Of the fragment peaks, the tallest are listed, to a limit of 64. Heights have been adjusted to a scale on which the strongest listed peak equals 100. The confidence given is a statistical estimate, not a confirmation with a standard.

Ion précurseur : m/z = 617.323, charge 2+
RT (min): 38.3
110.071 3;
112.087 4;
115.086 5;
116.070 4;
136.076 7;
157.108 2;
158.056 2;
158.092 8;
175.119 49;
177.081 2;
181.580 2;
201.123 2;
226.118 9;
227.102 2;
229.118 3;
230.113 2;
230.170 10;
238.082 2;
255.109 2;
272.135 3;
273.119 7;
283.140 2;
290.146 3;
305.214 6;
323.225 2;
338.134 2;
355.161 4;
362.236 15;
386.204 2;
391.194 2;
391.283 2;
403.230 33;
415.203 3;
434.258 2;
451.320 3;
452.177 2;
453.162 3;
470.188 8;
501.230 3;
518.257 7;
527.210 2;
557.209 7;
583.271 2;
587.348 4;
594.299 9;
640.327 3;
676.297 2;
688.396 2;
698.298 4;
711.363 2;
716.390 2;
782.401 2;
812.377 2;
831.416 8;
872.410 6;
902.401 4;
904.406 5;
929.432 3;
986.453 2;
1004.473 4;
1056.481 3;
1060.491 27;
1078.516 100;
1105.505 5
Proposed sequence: [TMTpro]-GPQEDLDR - 0.99
Mods: a TMTpro tag on the N-terminus; Molecular formula: C45[13C]7H85N13[15N]2O19; Theoretical neutral mass: 1232.6322 Da; Matched intensity: 41%; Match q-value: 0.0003; Species: Mus musculus; Measured neutral mass: 1232.631 Da
Fragment matches: 175.119 = y1, 290.146 = y2, 403.230 = y3, 518.257 = y4, 872.410 = y7, 362.236 = b1, 587.348 = b3, 716.390 = b4, 831.416 = b5, 157.108 = y1-H2O, 158.092 = y1-NH3, 272.135 = y2-H2O, 273.119 = y2-NH3, 386.204 = y3-NH3, 501.230 = y4-NH3, 688.396 = a4, 355.161 = internal-PQE, 470.188 = internal-PQED, 583.271 = internal-PQEDL, 698.298 = internal-PQEDLD, 112.087 = R-NH3 immonium, 305.214 = whole tag

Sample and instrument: Organism of origin: Mus musculus. The sample: material: chondrocytes; extract: total protein (unenriched); fraction: 07. Enzyme used for proteolysis: trypsin. Recorded on Orbitrap Fusion Lumos.